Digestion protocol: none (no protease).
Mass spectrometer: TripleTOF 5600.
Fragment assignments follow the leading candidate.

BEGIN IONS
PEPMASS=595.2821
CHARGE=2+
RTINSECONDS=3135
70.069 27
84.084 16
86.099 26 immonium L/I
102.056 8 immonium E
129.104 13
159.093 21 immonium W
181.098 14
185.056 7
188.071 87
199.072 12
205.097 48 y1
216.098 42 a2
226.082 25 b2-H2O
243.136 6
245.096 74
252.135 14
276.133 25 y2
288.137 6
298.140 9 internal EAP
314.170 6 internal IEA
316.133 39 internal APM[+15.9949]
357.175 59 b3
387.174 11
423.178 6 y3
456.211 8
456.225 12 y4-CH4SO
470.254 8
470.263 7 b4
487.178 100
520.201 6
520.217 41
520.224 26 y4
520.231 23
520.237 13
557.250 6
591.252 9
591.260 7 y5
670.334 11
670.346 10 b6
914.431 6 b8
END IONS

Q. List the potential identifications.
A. NEIIEAPM[+15.9949]AW (very high)

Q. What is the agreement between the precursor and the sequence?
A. By calculation the m/z is 595.2815, which means an error of +1.0 ppm.

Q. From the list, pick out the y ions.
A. y1, y2, y3, y4 and y5.